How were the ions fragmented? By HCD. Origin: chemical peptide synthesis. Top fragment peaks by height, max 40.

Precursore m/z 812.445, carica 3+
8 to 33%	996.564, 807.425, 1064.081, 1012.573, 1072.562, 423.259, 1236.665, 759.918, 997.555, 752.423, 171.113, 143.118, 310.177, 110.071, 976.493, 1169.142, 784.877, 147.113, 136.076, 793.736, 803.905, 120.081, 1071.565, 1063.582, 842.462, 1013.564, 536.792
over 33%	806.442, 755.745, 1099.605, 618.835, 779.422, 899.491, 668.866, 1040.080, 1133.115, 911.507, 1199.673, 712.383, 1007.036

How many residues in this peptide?
Its length is 23 residues.

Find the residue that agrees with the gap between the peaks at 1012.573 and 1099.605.
Delta = 87.032; match: serine (S) (residue mass 87.032).

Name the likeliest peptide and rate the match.
- VAGESGLGKSTLVHSLFLTDLYK (confidence 0.99)

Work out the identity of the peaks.
ion	m/z
y1	147.113
y2	310.177
y3	423.259
y6	752.423
y7	899.491
y8	1012.573
y9	1099.605
y10	1236.665
y10^2	618.835
y16^2	911.507
y18^2	996.564
y19^2	1040.080
y21^2	1133.115
y21^3	755.745
y22^3	779.422
b2	171.113
b13	1199.673
b14^2	668.866
b15^2	712.383
b17^2	842.462
b20^2	1007.036
b21^2	1063.582
b16-18^2	759.918
a2	143.118
p-18^3	806.442
immonium H	110.071
immonium F	120.081
immonium Y	136.076
b21^2 iso1	1064.081